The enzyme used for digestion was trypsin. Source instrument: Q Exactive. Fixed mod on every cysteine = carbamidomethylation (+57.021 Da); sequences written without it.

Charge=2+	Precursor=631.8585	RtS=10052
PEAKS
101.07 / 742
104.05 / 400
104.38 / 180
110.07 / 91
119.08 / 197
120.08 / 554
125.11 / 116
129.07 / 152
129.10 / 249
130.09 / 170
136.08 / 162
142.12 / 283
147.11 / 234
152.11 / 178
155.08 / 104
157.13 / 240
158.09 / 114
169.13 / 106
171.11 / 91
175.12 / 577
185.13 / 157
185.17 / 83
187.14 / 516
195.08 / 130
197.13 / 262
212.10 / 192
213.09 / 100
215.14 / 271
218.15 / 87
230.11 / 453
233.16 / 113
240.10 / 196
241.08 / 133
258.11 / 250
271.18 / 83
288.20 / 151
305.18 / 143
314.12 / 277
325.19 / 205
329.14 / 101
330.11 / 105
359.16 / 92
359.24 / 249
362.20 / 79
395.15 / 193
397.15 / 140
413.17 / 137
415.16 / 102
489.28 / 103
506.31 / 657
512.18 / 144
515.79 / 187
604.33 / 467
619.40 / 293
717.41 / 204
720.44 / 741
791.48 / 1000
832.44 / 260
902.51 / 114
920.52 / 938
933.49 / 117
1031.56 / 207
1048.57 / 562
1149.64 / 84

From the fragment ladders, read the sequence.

From precursor m/z 631.8585 and charge 2+, the neutral mass comes to 1261.702 Da.

The y-ion series, read from the C-terminus, with a start of 19.018 (water plus a proton):
y1 175.12: +156.10 = R
y2 288.20: +113.08 = L/I
y3 359.24: +71.04 = A
y4 506.31: +147.07 = F
y5 619.40: +113.09 = L/I
y6 720.44: +101.04 = T
y7 791.48: +71.04 = A
y8 920.52: +129.04 = E
y9 1048.57: +128.05 = Q
y10 1149.64: +101.07 = T
Subtracting the last y ion from MH+: 113.07 = L/I

The assignment is LTQEATLFALR, and calculation gives its mass as 1261.703 Da. These steps cannot tell L from I.

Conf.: 0.99
Assignments: 175.12 y1 +R | 288.20 y2 +L | 359.24 y3 +A | 506.31 y4 +F | 619.40 y5 +L | 720.44 y6 +T | 791.48 y7 +A | 920.52 y8 +E | 1048.57 y9 +Q | 1149.64 y10 +T | 215.14 b2 +LT | 158.09 y1-NH3 | 271.18 y2-NH3 | 489.28 y4-NH3 | 902.51 y8-H2O | 1031.56 y9-NH3 | 515.79 y9-H2O^2+ | 197.13 b2-H2O | 325.19 b3-H2O | 187.14 a2 | 157.13 int AL-CO | 185.13 int AL | 212.10 int TQ-H2O | 230.11 int TQ | 240.10 int QE-H2O | 258.11 int QE | 329.14 int QEA | 359.16 int TQE | 101.07 Imm-Q | 120.08 Imm-F